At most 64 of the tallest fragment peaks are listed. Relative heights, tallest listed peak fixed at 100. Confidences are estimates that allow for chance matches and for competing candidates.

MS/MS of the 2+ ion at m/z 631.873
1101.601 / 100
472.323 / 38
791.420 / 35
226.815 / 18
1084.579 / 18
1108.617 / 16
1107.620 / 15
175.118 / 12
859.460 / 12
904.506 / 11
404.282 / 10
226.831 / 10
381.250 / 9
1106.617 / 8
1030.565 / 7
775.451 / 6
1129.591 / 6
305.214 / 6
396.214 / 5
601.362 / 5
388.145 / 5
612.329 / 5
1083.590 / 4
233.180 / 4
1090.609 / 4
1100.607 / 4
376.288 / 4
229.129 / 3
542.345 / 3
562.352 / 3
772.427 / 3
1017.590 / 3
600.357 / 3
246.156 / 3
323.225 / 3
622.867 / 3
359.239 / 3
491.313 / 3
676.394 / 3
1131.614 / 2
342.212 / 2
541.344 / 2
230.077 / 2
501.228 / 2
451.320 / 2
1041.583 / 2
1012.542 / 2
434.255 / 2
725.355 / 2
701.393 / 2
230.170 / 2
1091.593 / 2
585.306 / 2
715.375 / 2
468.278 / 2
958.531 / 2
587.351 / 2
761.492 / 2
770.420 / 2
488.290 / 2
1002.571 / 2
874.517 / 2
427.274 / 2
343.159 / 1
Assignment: (tmtpro)-VSANDIIAR
How sure: 0.99
Runners-up: none
Formula: C48[13C]7H96N14[15N]2O17
Intensity explained: 37%
Cleavages seen: 8 of 8
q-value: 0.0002
Organism: Bdellovibrio bacteriovorus
Precursor neutral mass: 1261.731 Da
Order taken from the database: none
Annotation: 175.12 y1 | 229.13 y2-NH3 | 246.16 y2 | 305.21 whole tag | 342.21 y3-NH3 | 343.16 internal NDI | 359.24 y3 | 376.29 a1 | 388.15 internal SAND | 404.28 b1 | 472.32 y4 | 491.31 b2 | 562.35 b3 | 587.35 y5 | 622.87 precursor-H2O^2 | 676.39 b4 | 701.39 y6 | 772.43 y7 | 791.42 b5 | 859.46 y8 | 904.51 b6 | 1017.59 b7

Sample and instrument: The biological material was derived from Bdellovibrio bacteriovorus HD100. Experimental condition: strain: HD100 and K-12 MG1655; material: cell pellet; genotype: wild type; medium: Ca/HEPES buffer. Peptides were generated by digestion with trypsin. The instrument in this experiment was Orbitrap Fusion Lumos.